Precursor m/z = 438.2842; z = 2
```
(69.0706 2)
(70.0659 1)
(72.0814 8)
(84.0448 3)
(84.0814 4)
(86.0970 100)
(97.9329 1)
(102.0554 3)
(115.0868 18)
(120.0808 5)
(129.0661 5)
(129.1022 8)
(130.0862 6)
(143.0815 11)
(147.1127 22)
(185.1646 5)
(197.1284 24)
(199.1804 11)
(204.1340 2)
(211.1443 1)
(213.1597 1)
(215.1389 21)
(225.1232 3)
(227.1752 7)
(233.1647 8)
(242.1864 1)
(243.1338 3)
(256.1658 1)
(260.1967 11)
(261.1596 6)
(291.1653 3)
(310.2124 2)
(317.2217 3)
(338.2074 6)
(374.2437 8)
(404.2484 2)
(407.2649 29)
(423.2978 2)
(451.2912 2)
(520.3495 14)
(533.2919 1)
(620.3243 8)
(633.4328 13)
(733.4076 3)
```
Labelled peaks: {"Imm-E-H2O": 84.0448, "Imm-K-NH3": 84.0814, "Imm-L/I": 86.0970, "a1+": 102.0554, "Imm-F": 120.0808, "y1-H2O+": 129.1022, "y1-NH3+": 130.0862, "y1+": 147.1127, "internal IL-CO": 199.1804, "a2+": 215.1389, "b2-H2O+": 225.1232, "internal IL": 227.1752, "internal IF-CO": 233.1647, "y2-H2O+": 242.1864, "b2+": 243.1338, "y2+": 260.1967, "internal IF": 261.1596, "y5++": 317.2217, "b3-H2O+": 338.2074, "internal LIF": 374.2437, "y3+": 407.2649, "b4-H2O+": 451.2912, "y4+": 520.3495, "y5+": 633.4328}
Interpretation: EILIFIK
Confidence: 0.99
Calculated monoisotopic mass: 874.5528 Da
Cleavages seen: 5 of 6
From protein: ADF-H domain-containing protein (NEMVEDRAFT_v1g236760, A7RYS8)
Taxon: Nematostella vectensis

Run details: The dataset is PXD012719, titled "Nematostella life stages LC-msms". Sample: Nematostella vectensis. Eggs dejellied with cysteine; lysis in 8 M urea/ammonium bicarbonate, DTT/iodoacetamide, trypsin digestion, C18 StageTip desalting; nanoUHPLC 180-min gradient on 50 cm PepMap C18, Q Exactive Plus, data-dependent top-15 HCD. Digest: trypsin. Spectra were acquired by HCD fragmentation.